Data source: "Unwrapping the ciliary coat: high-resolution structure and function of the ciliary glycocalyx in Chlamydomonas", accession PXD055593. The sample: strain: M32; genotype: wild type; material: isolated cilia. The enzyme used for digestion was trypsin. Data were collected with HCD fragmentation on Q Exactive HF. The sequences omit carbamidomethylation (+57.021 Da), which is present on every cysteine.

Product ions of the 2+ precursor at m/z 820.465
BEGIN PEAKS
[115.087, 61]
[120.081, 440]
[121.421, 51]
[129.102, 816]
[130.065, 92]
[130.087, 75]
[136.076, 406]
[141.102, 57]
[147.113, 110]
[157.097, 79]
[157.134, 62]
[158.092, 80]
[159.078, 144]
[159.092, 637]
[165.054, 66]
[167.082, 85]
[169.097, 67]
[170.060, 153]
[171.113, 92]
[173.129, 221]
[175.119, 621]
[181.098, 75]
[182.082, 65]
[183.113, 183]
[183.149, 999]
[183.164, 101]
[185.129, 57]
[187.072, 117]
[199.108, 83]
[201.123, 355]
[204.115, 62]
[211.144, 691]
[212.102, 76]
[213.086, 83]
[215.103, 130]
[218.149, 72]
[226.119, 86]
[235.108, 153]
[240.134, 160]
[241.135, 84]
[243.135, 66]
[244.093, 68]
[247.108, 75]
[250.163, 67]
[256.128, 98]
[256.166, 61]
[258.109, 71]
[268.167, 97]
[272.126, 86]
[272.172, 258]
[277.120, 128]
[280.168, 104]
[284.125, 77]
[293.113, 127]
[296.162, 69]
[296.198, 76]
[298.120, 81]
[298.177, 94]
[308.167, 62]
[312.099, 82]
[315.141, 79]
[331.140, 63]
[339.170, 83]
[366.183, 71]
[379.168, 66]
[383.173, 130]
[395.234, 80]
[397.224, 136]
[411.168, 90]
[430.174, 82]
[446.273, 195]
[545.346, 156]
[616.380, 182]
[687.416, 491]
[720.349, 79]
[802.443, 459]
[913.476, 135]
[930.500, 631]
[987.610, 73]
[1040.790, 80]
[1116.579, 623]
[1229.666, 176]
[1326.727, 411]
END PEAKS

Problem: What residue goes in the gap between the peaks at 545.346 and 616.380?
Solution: The difference is 71.034, which corresponds to alanine (A), residue mass 71.037.

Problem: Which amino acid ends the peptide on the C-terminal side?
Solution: Arginine (R).

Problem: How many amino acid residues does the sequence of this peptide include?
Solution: Its length is 15 residues.

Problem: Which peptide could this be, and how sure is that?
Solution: LSLPLWQDAAVATVR - 99%

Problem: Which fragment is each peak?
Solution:
y(1)-NH3: 158.092
immonium W: 159.092
a(2): 173.129
y(1): 175.119
b(2)-H2O: 183.113
b(2): 201.123
internal DAA: 258.109
internal SLP-H2O: 280.168
b(3)-H2O: 296.198
internal SLP: 298.177
internal PLW: 397.224
internal WQD: 430.174
y(4): 446.273
y(5): 545.346
y(6): 616.380
y(7): 687.416
y(8): 802.443
y(9)-NH3: 913.476
y(9): 930.500
y(10): 1116.579
y(11): 1229.666
y(12): 1326.727